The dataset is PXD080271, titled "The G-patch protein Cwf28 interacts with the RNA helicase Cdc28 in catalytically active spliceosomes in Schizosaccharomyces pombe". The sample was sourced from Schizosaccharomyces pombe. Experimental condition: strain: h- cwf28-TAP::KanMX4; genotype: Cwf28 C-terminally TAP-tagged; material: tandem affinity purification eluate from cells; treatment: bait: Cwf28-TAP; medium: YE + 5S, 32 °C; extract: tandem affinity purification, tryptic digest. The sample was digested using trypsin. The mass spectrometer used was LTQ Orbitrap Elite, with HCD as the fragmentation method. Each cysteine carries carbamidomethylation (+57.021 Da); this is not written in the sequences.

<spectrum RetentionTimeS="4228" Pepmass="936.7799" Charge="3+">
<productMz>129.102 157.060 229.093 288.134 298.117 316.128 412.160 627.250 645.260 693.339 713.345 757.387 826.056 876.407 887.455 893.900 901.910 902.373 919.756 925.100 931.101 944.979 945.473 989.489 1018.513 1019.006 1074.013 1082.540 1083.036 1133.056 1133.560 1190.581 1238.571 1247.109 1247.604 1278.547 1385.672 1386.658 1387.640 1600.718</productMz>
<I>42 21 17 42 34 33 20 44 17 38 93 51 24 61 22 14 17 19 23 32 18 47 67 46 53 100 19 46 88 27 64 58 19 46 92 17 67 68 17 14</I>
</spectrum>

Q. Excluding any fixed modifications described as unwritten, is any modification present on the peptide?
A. Nope.

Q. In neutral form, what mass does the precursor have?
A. Mass (neutral) 2807.318 Da, computed as (m/z − 1.00728) × 3.

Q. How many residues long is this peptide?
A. 22 residues.

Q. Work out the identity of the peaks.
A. y5 (713.345); y6 +Y (876.407); y7 +L (989.489); y11 (1385.672); y11 2+ (693.339); y12 2+ +K (757.387); y14 2+ +FL (887.455); y15 2+ +D (944.979); y16 2+ +F (1018.513); y17 2+ +Q (1082.540); y18 2+ +T (1133.056); y20 2+ +NN (1247.109); b2 +EW (316.128); b5 +NNT (645.260); y17-NH3 2+ (1074.013); b2-H2O (298.117); b3-H2O (412.160); b5-H2O (627.250); b7-H2O (902.373); b10-NH3 (1278.547); b15-NH3 2+ (901.910); a2 (288.134); precursor-NH3 3+ (931.101); internal NN (229.093); y15 2+ 13C (945.473); y16 2+ 13C (1019.006); y17 2+ 13C (1083.036); y18 2+ 13C (1133.560); y20 2+ 13C (1247.604)

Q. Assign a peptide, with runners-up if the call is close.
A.
- EWNNTQFDFLKPNNALYPYFMR 99%

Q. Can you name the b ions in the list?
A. b2 and b5.

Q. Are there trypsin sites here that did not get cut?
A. Zero missed sites.

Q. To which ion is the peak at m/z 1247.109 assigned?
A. mz=1247.109; ion=y20 2+; description=the last 20 residues (NNTQFDFLKPNNALYPYFMR), charge 2+